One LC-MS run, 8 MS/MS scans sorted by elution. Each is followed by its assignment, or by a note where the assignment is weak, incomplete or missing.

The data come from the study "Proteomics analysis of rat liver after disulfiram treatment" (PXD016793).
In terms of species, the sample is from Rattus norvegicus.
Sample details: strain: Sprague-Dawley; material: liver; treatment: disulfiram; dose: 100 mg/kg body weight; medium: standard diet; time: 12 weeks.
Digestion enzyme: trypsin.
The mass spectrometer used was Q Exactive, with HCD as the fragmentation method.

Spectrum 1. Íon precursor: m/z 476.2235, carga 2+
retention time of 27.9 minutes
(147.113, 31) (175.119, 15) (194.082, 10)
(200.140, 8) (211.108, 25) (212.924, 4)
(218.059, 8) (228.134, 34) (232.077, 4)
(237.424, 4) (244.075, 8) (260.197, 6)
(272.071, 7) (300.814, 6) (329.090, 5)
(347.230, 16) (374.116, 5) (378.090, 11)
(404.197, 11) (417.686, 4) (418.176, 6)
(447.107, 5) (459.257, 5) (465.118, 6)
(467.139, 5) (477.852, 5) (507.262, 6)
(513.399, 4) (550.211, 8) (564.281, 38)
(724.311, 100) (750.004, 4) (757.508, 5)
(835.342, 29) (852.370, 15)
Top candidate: VQC[Carbamidomethyl]GC[Carbamidomethyl]SLK (near certain)
Formula: C37H66N12O13S2 | Calculated mass: 950.4314 Da | Precursor neutral mass: 950.432 Da
Annotation:
(147.113, 31)(y1) (175.119, 15)(?) (194.082, 10)(?)
(200.140, 8)(a2) (211.108, 25)(b2-NH3) (212.924, 4)(?)
(218.059, 8)(internal C[Carbamidomethyl]G) (228.134, 34)(b2) (232.077, 4)(?)
(237.424, 4)(?) (244.075, 8)(?) (260.197, 6)(y2)
(272.071, 7)(?) (300.814, 6)(?) (329.090, 5)(?)
(347.230, 16)(y3) (374.116, 5)(?) (378.090, 11)(internal C[Carbamidomethyl]GC[Carbamidomethyl])
(404.197, 11)(?) (417.686, 4)(y7-H2O²⁺) (418.176, 6)(y7-NH3²⁺)
(447.107, 5)(?) (459.257, 5)(?) (465.118, 6)(?)
(467.139, 5)(?) (477.852, 5)(?) (507.262, 6)(y4)
(513.399, 4)(?) (550.211, 8)(?) (564.281, 38)(y5)
(724.311, 100)(y6) (750.004, 4)(?) (757.508, 5)(?)
(835.342, 29)(y7-NH3) (852.370, 15)(y7)

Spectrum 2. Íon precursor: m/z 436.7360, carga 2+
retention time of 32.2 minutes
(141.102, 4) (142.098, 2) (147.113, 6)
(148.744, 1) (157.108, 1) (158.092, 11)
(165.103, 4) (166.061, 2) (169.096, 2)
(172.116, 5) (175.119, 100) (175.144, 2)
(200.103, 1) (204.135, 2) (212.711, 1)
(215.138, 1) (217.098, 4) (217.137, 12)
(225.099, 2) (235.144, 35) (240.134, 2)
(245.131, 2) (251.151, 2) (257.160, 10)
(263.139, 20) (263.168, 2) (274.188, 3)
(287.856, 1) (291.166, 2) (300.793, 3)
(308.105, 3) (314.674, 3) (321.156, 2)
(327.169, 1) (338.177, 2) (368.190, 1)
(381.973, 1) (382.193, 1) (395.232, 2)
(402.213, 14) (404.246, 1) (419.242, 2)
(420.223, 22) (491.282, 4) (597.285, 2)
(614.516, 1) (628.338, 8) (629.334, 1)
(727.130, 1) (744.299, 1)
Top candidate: MIHSLSGK (very likely)
Formula: C37H65N11O11S | Calculated mass: 871.4586 Da | Precursor neutral mass: 871.457 Da
Annotation:
(141.102, 4)(?) (142.098, 2)(?) (147.113, 6)(y1)
(148.744, 1)(?) (157.108, 1)(?) (158.092, 11)(?)
(165.103, 4)(?) (166.061, 2)(?) (169.096, 2)(?)
(172.116, 5)(?) (175.119, 100)(?) (175.144, 2)(?)
(200.103, 1)(?) (204.135, 2)(y2) (212.711, 1)(?)
(215.138, 1)(?) (217.098, 4)(?) (217.137, 12)(a2)
(225.099, 2)(?) (235.144, 35)(?) (240.134, 2)(?)
(245.131, 2)(b2) (251.151, 2)(?) (257.160, 10)(?)
(263.139, 20)(?) (263.168, 2)(?) (274.188, 3)(?)
(287.856, 1)(?) (291.166, 2)(y3) (300.793, 3)(?)
(308.105, 3)(?) (314.674, 3)(y6²⁺) (321.156, 2)(?)
(327.169, 1)(?) (338.177, 2)(?) (368.190, 1)(?)
(381.973, 1)(?) (382.193, 1)(b3) (395.232, 2)(?)
(402.213, 14)(?) (404.246, 1)(y4) (419.242, 2)(?)
(420.223, 22)(?) (491.282, 4)(y5) (597.285, 2)(?)
(614.516, 1)(?) (628.338, 8)(y6) (629.334, 1)(?)
(727.130, 1)(?) (744.299, 1)(?)

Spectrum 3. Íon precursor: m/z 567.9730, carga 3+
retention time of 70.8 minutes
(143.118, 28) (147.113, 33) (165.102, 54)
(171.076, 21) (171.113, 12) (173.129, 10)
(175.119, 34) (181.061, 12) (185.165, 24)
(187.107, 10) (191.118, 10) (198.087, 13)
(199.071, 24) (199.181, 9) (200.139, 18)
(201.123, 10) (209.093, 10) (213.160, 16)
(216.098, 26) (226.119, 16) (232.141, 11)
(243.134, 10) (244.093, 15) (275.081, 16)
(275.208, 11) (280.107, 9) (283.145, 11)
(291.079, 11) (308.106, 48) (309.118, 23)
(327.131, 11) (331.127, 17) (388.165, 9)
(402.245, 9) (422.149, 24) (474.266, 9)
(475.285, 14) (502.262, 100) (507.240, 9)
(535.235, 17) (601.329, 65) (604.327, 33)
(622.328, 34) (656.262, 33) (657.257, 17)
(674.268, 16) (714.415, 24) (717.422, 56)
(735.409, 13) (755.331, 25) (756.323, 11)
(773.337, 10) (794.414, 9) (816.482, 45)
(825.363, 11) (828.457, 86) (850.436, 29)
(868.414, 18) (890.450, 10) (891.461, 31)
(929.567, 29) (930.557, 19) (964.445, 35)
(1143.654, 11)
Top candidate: QSQSQDVLVLEEAKK (near certain)
Formula: C72H124N20O27 | Calculated mass: 1700.8945 Da | Precursor neutral mass: 1700.897 Da
Annotation:
(143.118, 28)(?) (147.113, 33)(y1) (165.102, 54)(?)
(171.076, 21)(?) (171.113, 12)(?) (173.129, 10)(?)
(175.119, 34)(?) (181.061, 12)(?) (185.165, 24)(?)
(187.107, 10)(?) (191.118, 10)(?) (198.087, 13)(b2-H2O)
(199.071, 24)(b2-NH3) (199.181, 9)(?) (200.139, 18)(?)
(201.123, 10)(?) (209.093, 10)(?) (213.160, 16)(?)
(216.098, 26)(b2) (226.119, 16)(?) (232.141, 11)(?)
(243.134, 10)(?) (244.093, 15)(?) (275.081, 16)(?)
(275.208, 11)(y2) (280.107, 9)(?) (283.145, 11)(?)
(291.079, 11)(?) (308.106, 48)(?) (309.118, 23)(?)
(327.131, 11)(b3-NH3) (331.127, 17)(internal SQD) (388.165, 9)(?)
(402.245, 9)(?) (422.149, 24)(?) (474.266, 9)(?)
(475.285, 14)(y4) (502.262, 100)(?) (507.240, 9)(?)
(535.235, 17)(?) (601.329, 65)(?) (604.327, 33)(y5)
(622.328, 34)(?) (656.262, 33)(b6-H2O) (657.257, 17)(b6-NH3)
(674.268, 16)(b6) (714.415, 24)(?) (717.422, 56)(y6)
(735.409, 13)(y13-NH3²⁺) (755.331, 25)(b7-H2O) (756.323, 11)(b7-NH3)
(773.337, 10)(b7) (794.414, 9)(?) (816.482, 45)(y7)
(825.363, 11)(?) (828.457, 86)(?) (850.436, 29)(?)
(868.414, 18)(b8-H2O) (890.450, 10)(?) (891.461, 31)(?)
(929.567, 29)(y8) (930.557, 19)(?) (964.445, 35)(?)
(1143.654, 11)(y10)
Further peaks fit a co-eluting peptide: FC[Carbamidomethyl]NIVPTER [z=2] - y1 175.119, b2 308.106, b3 422.149, y4 502.262, b4 535.235, y5 601.329, y6 714.415, y7 828.457

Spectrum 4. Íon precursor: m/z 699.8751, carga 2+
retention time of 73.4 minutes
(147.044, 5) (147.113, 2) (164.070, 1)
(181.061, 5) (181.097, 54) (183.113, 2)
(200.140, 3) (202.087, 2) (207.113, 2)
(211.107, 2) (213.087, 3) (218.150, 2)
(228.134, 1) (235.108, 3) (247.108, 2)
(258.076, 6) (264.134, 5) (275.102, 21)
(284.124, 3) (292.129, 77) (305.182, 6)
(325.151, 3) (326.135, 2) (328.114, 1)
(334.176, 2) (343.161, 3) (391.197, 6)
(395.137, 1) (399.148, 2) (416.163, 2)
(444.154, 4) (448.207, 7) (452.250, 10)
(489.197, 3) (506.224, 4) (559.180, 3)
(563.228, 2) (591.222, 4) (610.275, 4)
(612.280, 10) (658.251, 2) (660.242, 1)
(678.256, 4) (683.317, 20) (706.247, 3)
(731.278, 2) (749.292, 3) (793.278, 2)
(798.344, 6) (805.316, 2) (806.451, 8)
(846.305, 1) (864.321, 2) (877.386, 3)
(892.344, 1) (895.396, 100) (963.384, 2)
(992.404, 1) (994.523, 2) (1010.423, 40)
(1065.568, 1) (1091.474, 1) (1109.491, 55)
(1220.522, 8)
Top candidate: SFVASTPAPTPAPR (toss-up)
Precursor neutral mass: 1397.736 Da
Annotation:
(147.044, 5)(?) (147.113, 2)(?) (164.070, 1)(?)
(181.061, 5)(?) (181.097, 54)(?) (183.113, 2)(?)
(200.140, 3)(?) (202.087, 2)(?) (207.113, 2)(a2)
(211.107, 2)(?) (213.087, 3)(?) (218.150, 2)(?)
(228.134, 1)(?) (235.108, 3)(b2) (247.108, 2)(?)
(258.076, 6)(?) (264.134, 5)(?) (275.102, 21)(?)
(284.124, 3)(?) (292.129, 77)(?) (305.182, 6)(?)
(325.151, 3)(?) (326.135, 2)(?) (328.114, 1)(?)
(334.176, 2)(b3) (343.161, 3)(?) (391.197, 6)(?)
(395.137, 1)(?) (399.148, 2)(?) (416.163, 2)(?)
(444.154, 4)(?) (448.207, 7)(?) (452.250, 10)(?)
(489.197, 3)(?) (506.224, 4)(?) (559.180, 3)(?)
(563.228, 2)(?) (591.222, 4)(?) (610.275, 4)(?)
(612.280, 10)(?) (658.251, 2)(?) (660.242, 1)(?)
(678.256, 4)(?) (683.317, 20)(?) (706.247, 3)(?)
(731.278, 2)(?) (749.292, 3)(?) (793.278, 2)(?)
(798.344, 6)(?) (805.316, 2)(?) (806.451, 8)(y8)
(846.305, 1)(?) (864.321, 2)(?) (877.386, 3)(?)
(892.344, 1)(?) (895.396, 100)(?) (963.384, 2)(?)
(992.404, 1)(?) (994.523, 2)(y10) (1010.423, 40)(?)
(1065.568, 1)(y11) (1091.474, 1)(?) (1109.491, 55)(?)
(1220.522, 8)(?)
Further peaks fit a co-eluting peptide: YQVDPDAC[Carbamidomethyl]FSAK [z=2] - y1 147.113, y2 218.150, b2 292.129, y3 305.182, b3 391.197, y4 452.250, b4 506.224, y5 612.280, y6 683.317, y7 798.344, y8 895.396, y9 1010.423, y10 1109.491

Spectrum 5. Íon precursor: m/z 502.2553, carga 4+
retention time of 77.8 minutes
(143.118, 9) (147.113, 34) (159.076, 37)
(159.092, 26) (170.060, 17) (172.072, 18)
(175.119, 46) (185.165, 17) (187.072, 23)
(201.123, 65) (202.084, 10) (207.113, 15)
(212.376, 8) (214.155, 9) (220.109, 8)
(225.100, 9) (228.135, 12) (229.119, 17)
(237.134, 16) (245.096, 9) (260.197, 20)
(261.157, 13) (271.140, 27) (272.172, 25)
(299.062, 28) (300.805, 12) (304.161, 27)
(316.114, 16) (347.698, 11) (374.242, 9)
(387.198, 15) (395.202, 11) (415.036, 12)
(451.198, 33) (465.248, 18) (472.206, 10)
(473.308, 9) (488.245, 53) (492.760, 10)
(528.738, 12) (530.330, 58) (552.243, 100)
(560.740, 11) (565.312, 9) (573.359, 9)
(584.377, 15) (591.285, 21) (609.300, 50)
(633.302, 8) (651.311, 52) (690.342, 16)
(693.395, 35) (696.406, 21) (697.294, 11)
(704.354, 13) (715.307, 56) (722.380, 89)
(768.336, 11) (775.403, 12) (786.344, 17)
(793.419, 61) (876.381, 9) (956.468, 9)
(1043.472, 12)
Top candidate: DAEIHKDVQNYYGNVLK (very likely)
Formula: C89H136N24O29 | Calculated mass: 2004.9905 Da | Precursor neutral mass: 2004.992 Da
Annotation:
(143.118, 9)(?) (147.113, 34)(y1) (159.076, 37)(a2)
(159.092, 26)(?) (170.060, 17)(?) (172.072, 18)(?)
(175.119, 46)(?) (185.165, 17)(?) (187.072, 23)(b2)
(201.123, 65)(?) (202.084, 10)(?) (207.113, 15)(?)
(212.376, 8)(?) (214.155, 9)(?) (220.109, 8)(?)
(225.100, 9)(?) (228.135, 12)(?) (229.119, 17)(?)
(237.134, 16)(?) (245.096, 9)(?) (260.197, 20)(y2)
(261.157, 13)(?) (271.140, 27)(?) (272.172, 25)(?)
(299.062, 28)(?) (300.805, 12)(?) (304.161, 27)(?)
(316.114, 16)(b3) (347.698, 11)(?) (374.242, 9)(?)
(387.198, 15)(?) (395.202, 11)(?) (415.036, 12)(?)
(451.198, 33)(?) (465.248, 18)(?) (472.206, 10)(?)
(473.308, 9)(y4) (488.245, 53)(?) (492.760, 10)(?)
(528.738, 12)(?) (530.330, 58)(y5) (552.243, 100)(?)
(560.740, 11)(?) (565.312, 9)(?) (573.359, 9)(?)
(584.377, 15)(?) (591.285, 21)(?) (609.300, 50)(?)
(633.302, 8)(?) (651.311, 52)(?) (690.342, 16)(?)
(693.395, 35)(y6) (696.406, 21)(?) (697.294, 11)(?)
(704.354, 13)(?) (715.307, 56)(?) (722.380, 89)(?)
(768.336, 11)(?) (775.403, 12)(?) (786.344, 17)(?)
(793.419, 61)(?) (876.381, 9)(?) (956.468, 9)(?)
(1043.472, 12)(?)
Further peaks fit a co-eluting peptide: DIVHSGLAYTM[Oxidation]ER [z=3] - y1 175.119, b2 229.119, y2 304.161, y3 451.198, b4 465.248, y4 552.243, b6 609.300, y5 715.307, b7 722.380, y6 786.344, b8 793.419

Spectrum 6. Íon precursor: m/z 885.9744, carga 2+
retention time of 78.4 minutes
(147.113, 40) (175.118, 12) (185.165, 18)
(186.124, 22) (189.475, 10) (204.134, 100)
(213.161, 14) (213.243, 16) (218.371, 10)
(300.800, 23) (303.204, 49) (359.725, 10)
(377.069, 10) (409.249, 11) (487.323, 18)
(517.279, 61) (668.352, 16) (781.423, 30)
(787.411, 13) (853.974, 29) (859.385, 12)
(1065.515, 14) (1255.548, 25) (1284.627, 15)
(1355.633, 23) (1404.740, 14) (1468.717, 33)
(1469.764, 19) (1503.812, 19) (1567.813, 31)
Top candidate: VLM[Oxidation]DGVRPSSPEALVGK (very likely)
Formula: C76H131N21O25S | Calculated mass: 1769.9346 Da | Precursor neutral mass: 1769.934 Da
Annotation:
(147.113, 40)(y1) (175.118, 12)(?) (185.165, 18)(a2)
(186.124, 22)(y2-H2O) (189.475, 10)(?) (204.134, 100)(y2)
(213.161, 14)(b2) (213.243, 16)(?) (218.371, 10)(?)
(300.800, 23)(?) (303.204, 49)(y3) (359.725, 10)(?)
(377.069, 10)(?) (409.249, 11)(?) (487.323, 18)(y5)
(517.279, 61)(?) (668.352, 16)(?) (781.423, 30)(?)
(787.411, 13)(b7) (853.974, 29)(parent-CH4SO²⁺) (859.385, 12)(?)
(1065.515, 14)(?) (1255.548, 25)(?) (1284.627, 15)(b12)
(1355.633, 23)(?) (1404.740, 14)(b14-CH4SO) (1468.717, 33)(?)
(1469.764, 19)(?) (1503.812, 19)(b15-CH4SO) (1567.813, 31)(b15)

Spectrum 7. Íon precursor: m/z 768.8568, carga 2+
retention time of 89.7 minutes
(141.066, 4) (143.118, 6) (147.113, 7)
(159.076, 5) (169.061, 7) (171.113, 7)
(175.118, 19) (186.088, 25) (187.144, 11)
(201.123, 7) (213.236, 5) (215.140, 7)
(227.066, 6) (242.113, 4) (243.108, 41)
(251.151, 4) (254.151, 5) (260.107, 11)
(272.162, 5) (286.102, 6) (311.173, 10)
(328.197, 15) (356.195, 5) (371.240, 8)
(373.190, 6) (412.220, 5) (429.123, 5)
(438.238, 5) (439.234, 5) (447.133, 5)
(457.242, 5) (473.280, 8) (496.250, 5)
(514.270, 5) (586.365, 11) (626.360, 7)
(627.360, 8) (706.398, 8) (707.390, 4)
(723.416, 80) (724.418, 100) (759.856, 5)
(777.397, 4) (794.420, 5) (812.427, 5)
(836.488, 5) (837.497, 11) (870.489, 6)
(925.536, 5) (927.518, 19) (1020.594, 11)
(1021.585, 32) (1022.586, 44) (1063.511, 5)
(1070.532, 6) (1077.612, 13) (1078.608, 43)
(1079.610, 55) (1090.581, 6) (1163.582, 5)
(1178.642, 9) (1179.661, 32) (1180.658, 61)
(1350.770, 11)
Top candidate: EDDSYGFHLNAIR (near certain)
Formula: C67H97N19O23 | Calculated mass: 1535.7005 Da | Precursor neutral mass: 1535.699 Da
Annotation:
(141.066, 4)(?) (143.118, 6)(?) (147.113, 7)(?)
(159.076, 5)(?) (169.061, 7)(?) (171.113, 7)(?)
(175.118, 19)(y1) (186.088, 25)(?) (187.144, 11)(?)
(201.123, 7)(?) (213.236, 5)(?) (215.140, 7)(?)
(227.066, 6)(b2-H2O) (242.113, 4)(?) (243.108, 41)(?)
(251.151, 4)(?) (254.151, 5)(?) (260.107, 11)(?)
(272.162, 5)(?) (286.102, 6)(?) (311.173, 10)(?)
(328.197, 15)(?) (356.195, 5)(?) (371.240, 8)(?)
(373.190, 6)(?) (412.220, 5)(?) (429.123, 5)(b4-H2O)
(438.238, 5)(?) (439.234, 5)(?) (447.133, 5)(b4)
(457.242, 5)(?) (473.280, 8)(y4) (496.250, 5)(?)
(514.270, 5)(?) (586.365, 11)(y5) (626.360, 7)(?)
(627.360, 8)(?) (706.398, 8)(y6-NH3) (707.390, 4)(?)
(723.416, 80)(y6) (724.418, 100)(?) (759.856, 5)(parent-H2O²⁺)
(777.397, 4)(?) (794.420, 5)(?) (812.427, 5)(?)
(836.488, 5)(?) (837.497, 11)(?) (870.489, 6)(y7)
(925.536, 5)(?) (927.518, 19)(y8) (1020.594, 11)(?)
(1021.585, 32)(?) (1022.586, 44)(?) (1063.511, 5)(?)
(1070.532, 6)(?) (1077.612, 13)(?) (1078.608, 43)(?)
(1079.610, 55)(?) (1090.581, 6)(y9) (1163.582, 5)(?)
(1178.642, 9)(?) (1179.661, 32)(?) (1180.658, 61)(?)
(1350.770, 11)(?)
Further peaks fit a co-eluting peptide: GQGLTGPSLPPGTPVR [z=2] - b2 186.088, b3 243.108, y3 371.240, b5 457.242, y6 626.360, y12 1178.642

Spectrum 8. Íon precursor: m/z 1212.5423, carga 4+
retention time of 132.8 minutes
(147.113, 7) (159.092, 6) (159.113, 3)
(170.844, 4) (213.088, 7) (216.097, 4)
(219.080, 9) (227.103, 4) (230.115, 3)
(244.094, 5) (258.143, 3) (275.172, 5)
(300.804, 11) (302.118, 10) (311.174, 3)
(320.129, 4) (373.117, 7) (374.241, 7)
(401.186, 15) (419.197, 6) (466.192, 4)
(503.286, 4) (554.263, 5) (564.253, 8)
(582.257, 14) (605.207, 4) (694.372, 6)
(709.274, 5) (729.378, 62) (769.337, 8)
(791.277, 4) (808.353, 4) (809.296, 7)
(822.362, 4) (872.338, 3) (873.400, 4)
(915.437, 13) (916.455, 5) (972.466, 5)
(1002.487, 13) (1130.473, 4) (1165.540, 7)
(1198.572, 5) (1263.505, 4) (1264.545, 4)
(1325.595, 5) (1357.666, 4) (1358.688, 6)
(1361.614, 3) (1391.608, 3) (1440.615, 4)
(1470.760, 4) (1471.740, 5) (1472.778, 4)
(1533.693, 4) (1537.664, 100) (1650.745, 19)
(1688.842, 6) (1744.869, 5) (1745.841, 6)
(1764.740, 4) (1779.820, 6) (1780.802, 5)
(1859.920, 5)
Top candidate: M[Oxidation]ATVYPEPQNKEEFVSSQMYSTNYDQILPDC[Carbamidomethyl]YSWPEEVQK (very likely)
Formula: C214H312N50O73S3 | Calculated mass: 4846.1401 Da | Precursor neutral mass: 4846.140 Da
Annotation:
(147.113, 7)(y1) (159.092, 6)(immonium W) (159.113, 3)(?)
(170.844, 4)(?) (213.088, 7)(internal PD) (216.097, 4)(internal SQ)
(219.080, 9)(b2) (227.103, 4)(internal PE) (230.115, 3)(?)
(244.094, 5)(internal DQ) (258.143, 3)(y2-NH3) (275.172, 5)(y2)
(300.804, 11)(?) (302.118, 10)(b3-H2O) (311.174, 3)(?)
(320.129, 4)(b3) (373.117, 7)(internal PDC[Carbamidomethyl]) (374.241, 7)(y3)
(401.186, 15)(b4-H2O) (419.197, 6)(b4) (466.192, 4)(internal YSTN)
(503.286, 4)(y4) (554.263, 5)(a5) (564.253, 8)(b5-H2O)
(582.257, 14)(b5) (605.207, 4)(?) (694.372, 6)(?)
(709.274, 5)(?) (729.378, 62)(y6) (769.337, 8)(y12²⁺)
(791.277, 4)(?) (808.353, 4)(b7) (809.296, 7)(internal PDC[Carbamidomethyl]YSW)
(822.362, 4)(?) (872.338, 3)(?) (873.400, 4)(?)
(915.437, 13)(?) (916.455, 5)(?) (972.466, 5)(?)
(1002.487, 13)(y8) (1130.473, 4)(b10-NH3) (1165.540, 7)(y9)
(1198.572, 5)(?) (1263.505, 4)(?) (1264.545, 4)(?)
(1325.595, 5)(y10) (1357.666, 4)(?) (1358.688, 6)(?)
(1361.614, 3)(?) (1391.608, 3)(?) (1440.615, 4)(y11)
(1470.760, 4)(?) (1471.740, 5)(?) (1472.778, 4)(?)
(1533.693, 4)(b13) (1537.664, 100)(y12) (1650.745, 19)(y13)
(1688.842, 6)(?) (1744.869, 5)(?) (1745.841, 6)(y14-H2O)
(1764.740, 4)(?) (1779.820, 6)(b15) (1780.802, 5)(?)
(1859.920, 5)(?)